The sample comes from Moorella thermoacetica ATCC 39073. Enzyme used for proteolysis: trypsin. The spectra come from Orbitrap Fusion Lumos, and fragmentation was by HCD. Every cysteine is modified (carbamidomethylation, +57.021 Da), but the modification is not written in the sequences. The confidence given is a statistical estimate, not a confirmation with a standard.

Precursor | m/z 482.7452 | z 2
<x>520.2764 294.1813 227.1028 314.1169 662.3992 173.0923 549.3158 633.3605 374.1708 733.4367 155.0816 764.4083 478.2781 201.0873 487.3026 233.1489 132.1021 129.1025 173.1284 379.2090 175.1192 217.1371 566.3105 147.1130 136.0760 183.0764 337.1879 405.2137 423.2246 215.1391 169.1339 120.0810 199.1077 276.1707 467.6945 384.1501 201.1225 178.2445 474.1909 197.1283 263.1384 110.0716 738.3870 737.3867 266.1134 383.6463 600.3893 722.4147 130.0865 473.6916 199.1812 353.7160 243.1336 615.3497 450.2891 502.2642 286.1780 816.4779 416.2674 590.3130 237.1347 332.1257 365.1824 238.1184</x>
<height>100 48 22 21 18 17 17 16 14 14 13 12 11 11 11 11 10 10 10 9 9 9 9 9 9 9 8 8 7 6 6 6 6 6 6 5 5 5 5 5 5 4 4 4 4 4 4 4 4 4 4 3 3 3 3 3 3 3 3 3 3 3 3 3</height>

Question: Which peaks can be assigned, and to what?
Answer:
147.1130,y1
294.1813,y2
423.2246,y3
520.2764,y4
633.3605,y5
764.4083,y6
201.0873,b2
332.1257,b3
129.1025,y1-H2O
130.0865,y1-NH3
276.1707,y2-H2O
405.2137,y3-H2O
502.2642,y4-H2O
615.3497,y5-H2O
183.0764,b2-H2O
314.1169,b3-H2O
173.0923,a2
199.1077,int. PE-CO
227.1028,int. PE
374.1708,int. PEF
120.0810,Imm-F

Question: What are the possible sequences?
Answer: {"EAMLPEFK": "99%"}

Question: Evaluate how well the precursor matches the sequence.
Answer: The theoretical m/z is 482.7441, which gives an error of +2.4 ppm.

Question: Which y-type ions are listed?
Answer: y1, y2, y3, y4, y5 and y6.

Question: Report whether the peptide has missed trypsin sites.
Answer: There are none.

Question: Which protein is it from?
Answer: Serine hydroxymethyltransferase (glyA, Q2RFW7), residues 274 to 281 (other genes whose proteins hold it: 1).